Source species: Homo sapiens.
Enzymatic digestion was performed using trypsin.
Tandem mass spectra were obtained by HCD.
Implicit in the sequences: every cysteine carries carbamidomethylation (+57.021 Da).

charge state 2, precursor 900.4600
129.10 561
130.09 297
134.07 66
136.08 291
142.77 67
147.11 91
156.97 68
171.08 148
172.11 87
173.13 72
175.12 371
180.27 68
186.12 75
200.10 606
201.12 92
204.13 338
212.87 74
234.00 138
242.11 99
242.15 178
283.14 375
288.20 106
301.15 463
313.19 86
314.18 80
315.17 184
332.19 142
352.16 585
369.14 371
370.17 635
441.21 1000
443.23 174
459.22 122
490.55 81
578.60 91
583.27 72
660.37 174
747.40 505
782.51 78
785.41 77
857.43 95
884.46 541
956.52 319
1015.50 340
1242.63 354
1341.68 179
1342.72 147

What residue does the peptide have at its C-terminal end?
It is lysine (K).

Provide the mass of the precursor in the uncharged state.
With 1.00728 as the proton mass, (m/z − 1.00728) × 2 = 1798.905 Da.

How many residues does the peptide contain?
17 residues.

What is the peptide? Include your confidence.
[Carbamyl]-GVTSAVNIMHSSLQQGK (very strong)

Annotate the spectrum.
129.10 y1-H2O
130.09 y1-NH3
147.11 y1
172.11 a2
173.13 internal VT-CO
186.12 y2-H2O
200.10 b2
201.12 internal VT
204.13 y2
242.15 internal LQ
283.14 b3-H2O
301.15 b3
315.17 y3-NH3
332.19 y3
370.17 b4-H2O
441.21 b5-H2O
443.23 y4-NH3
459.22 b5
660.37 y6
747.40 y7
884.46 y8
1015.50 y9
1242.63 y11
1341.68 y12

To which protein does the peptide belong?
Conserved oligomeric Golgi complex subunit 4 (COG4, Q9H9E3), residues 512 to 528.

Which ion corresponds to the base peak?
m/z 441.21 corresponds to b5-H2O, i.e. the first 5 residues (GVTSA), charge 1+ after loss of water.

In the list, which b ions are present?
b2, b3 and b5.

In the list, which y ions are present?
y1, y2, y3, y6, y7, y8, y9, y11 and y12.